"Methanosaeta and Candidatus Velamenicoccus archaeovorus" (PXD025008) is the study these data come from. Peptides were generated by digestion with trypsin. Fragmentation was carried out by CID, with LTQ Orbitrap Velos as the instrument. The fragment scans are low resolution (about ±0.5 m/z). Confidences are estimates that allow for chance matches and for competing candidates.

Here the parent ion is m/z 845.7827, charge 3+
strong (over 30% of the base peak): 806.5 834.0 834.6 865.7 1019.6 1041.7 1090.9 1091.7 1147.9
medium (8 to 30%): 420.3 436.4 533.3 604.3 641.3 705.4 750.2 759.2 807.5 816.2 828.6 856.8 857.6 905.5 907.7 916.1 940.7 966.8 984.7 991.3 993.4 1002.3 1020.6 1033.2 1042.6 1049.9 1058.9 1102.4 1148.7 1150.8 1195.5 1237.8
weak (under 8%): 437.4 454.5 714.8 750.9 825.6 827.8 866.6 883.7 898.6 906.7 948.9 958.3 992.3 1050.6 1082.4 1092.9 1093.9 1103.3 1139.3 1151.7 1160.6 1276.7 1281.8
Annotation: 420.3 (y4), 436.4 (b4-H2O), 533.3 (y5), 604.3 (y6), 705.4 (y7), 750.2 (b14-H2O²⁺), 759.2 (b14²⁺), 806.5 (y8), 807.5 (y8 iso1), 816.2 (b15²⁺), 865.7 (b16²⁺), 883.7 (y17²⁺), 905.5 (y9), 916.1 (b17²⁺), 940.7 (y18²⁺), 966.8 (b18²⁺), 991.3 (y19²⁺), 1002.3 (b19²⁺), 1019.6 (y10), 1020.6 (y10 iso1), 1041.7 (y20²⁺), 1058.9 (b20²⁺), 1090.9 (y21²⁺), 1102.4 (b21²⁺), 1147.9 (y22²⁺), 1150.8 (b22-H2O²⁺), 1237.8 (y12)
Assignment: QILVTTNDKVGEFANVTTALSDAK, probability 0.99
Mods: none
Formula: C110H183N29O39
Monoisotopic mass: 2534.3228 Da
Mass error: +1.4 ppm
Intensity explained: 63%
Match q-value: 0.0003